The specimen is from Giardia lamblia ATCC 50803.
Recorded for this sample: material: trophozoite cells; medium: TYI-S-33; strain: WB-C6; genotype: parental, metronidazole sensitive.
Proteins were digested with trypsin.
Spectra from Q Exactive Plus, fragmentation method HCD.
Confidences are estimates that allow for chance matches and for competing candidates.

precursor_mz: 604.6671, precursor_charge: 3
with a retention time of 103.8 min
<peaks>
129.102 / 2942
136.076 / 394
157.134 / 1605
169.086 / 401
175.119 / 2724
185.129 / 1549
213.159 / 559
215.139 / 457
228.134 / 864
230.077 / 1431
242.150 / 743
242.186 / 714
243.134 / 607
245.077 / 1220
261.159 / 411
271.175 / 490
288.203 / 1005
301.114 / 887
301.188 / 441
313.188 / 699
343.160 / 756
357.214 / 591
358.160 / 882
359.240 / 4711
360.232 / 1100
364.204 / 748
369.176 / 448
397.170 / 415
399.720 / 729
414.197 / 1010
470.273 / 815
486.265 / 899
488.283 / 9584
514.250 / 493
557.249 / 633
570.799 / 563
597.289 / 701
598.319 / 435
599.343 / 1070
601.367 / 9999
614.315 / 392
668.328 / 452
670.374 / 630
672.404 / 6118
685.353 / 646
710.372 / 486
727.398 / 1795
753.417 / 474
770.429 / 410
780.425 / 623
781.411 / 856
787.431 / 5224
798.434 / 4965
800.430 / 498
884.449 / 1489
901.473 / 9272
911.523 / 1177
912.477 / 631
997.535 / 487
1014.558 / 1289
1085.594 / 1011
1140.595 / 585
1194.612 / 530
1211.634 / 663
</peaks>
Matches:
#1 LKDELQALNDALEALR	98%
Modifications: none
Chemical formula: C78H134N22O27
Bonds covered: 13 of 15
Observed mass: 1810.979 Da
Annotation: AL-CO internal = 157.134, y1 = 175.119, AL internal = 185.129, EL-CO internal = 215.139, LN internal = 228.134, ND internal = 230.077, LQ internal = 242.150, b2 = 242.186, EL internal = 243.134, DE internal = 245.077, y2-NH3 = 271.175, y2 = 288.203, NDA internal = 301.114, y5++ = 301.188, LQA internal = 313.188, LND internal = 343.160, b3 = 357.214, DEL internal = 358.160, y3 = 359.240, b6++ = 364.204, b7++ = 399.720, ALND internal = 414.197, y4-H2O = 470.273, y4 = 488.283, b10++ = 570.799, b5 = 599.343, y5 = 601.367, y6 = 672.404, b6-NH3 = 710.372, b6 = 727.398, b7-H2O = 780.425, b7-NH3 = 781.411, y7 = 787.431, b7 = 798.434, y8-NH3 = 884.449, y8 = 901.473, b8 = 911.523, y9-NH3 = 997.535, y9 = 1014.558, y10 = 1085.594, b10 = 1140.595, b11 = 1211.634